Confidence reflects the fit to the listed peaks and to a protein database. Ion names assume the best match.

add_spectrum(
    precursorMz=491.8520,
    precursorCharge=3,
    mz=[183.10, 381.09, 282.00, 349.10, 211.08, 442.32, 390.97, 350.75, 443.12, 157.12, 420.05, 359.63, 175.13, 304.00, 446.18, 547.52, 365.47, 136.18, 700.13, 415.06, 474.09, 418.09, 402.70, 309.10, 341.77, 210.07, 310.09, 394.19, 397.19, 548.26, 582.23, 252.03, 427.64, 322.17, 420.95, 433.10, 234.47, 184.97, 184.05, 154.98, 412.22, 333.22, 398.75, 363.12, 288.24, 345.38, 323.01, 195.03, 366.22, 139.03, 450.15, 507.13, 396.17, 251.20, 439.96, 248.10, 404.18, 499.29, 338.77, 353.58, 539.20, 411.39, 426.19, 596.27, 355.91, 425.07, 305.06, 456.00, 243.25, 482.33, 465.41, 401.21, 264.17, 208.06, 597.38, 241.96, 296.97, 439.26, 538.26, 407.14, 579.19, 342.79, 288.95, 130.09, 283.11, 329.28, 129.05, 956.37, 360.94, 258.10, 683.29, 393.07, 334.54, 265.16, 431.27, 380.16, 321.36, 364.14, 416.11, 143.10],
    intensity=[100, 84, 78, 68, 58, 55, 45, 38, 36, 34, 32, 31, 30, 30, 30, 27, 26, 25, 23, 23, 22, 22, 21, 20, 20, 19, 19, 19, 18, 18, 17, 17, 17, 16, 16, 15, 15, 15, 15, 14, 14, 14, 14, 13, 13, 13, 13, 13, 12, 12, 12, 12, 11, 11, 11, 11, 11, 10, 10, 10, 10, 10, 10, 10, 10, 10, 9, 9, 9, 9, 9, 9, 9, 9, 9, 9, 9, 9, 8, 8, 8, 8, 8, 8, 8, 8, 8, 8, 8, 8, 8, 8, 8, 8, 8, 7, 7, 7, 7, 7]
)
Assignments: 157.12 is a2 or y1-H2O | 175.13 is y1 | 304.00 is y2 | 322.17 is b3 | 380.16 is b7^2 | 433.10 is y3 | 450.15 is b5 | 548.26 is y4 or y8^2
Peptide call: ALHGAQT[+79.9663]S[+79.9663]DEER [0.99]
Molecular formula: C52H86N18O28P2
Mass error: +0.5 ppm
Bonds covered: 6 of 11
Protein's organism: Mus musculus
Measured neutral mass: 1472.534 Da

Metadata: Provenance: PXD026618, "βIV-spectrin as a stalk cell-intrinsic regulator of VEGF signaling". Sampled organism(s): Mus musculus. Recorded for this sample: material: endothelial cells; extract: phosphopeptide enrichment, TiO2. MS used: Orbitrap Fusion Lumos. The fragment scans are low resolution (about ±0.5 m/z).